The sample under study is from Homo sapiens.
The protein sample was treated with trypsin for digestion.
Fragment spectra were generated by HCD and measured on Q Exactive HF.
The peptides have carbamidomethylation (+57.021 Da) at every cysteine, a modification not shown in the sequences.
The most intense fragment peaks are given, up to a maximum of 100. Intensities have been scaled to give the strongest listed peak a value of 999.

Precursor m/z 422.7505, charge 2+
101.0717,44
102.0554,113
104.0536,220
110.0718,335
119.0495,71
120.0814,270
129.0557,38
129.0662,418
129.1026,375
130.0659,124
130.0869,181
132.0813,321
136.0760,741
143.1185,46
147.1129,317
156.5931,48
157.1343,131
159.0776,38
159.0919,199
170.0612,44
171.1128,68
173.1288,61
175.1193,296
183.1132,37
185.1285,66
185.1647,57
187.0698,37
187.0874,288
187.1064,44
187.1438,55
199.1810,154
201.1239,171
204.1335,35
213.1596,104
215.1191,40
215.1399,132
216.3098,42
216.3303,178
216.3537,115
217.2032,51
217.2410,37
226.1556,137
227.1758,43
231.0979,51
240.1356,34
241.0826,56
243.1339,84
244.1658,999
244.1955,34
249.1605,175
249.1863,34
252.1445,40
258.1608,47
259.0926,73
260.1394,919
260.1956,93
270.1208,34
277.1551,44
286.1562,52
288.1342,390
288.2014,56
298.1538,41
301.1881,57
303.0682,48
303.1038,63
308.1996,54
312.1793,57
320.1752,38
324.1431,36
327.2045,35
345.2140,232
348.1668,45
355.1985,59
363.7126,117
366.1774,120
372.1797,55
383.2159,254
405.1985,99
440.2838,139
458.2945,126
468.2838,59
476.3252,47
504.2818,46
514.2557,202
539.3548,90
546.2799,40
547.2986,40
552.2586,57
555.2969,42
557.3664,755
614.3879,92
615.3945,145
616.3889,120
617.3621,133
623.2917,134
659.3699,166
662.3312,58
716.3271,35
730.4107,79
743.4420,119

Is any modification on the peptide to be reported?
None.

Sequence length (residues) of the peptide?
The peptide is 7 residues long.

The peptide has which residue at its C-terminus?
Lysine [K].

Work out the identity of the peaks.
y1 +K = 147.1129, y2 +P = 244.1658, y3 +T = 345.2140, y4 +L = 458.2945, y5 +V = 557.3664, y6 +W = 743.4420, b2 +TW = 288.1342, y1-H2O = 129.1026, y1-NH3 = 130.0869, y2-H2O = 226.1556, y3-H2O = 327.2045, y4-H2O = 440.2838, y5-H2O = 539.3548, y6-NH3++ = 363.7126, b2-H2O = 270.1208, a2 = 260.1394, W immonium = 159.0919

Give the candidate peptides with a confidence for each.
TWVLTPK
Assignment confidence: almost certain

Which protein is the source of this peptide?
Gamma-aminobutyric acid receptor subunit gamma-2 (GABRG2, P18507), residues 54 to 60.

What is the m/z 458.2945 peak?
That peak, m/z 458.2945, is y4: the last 4 residues (LTPK), charge 1+.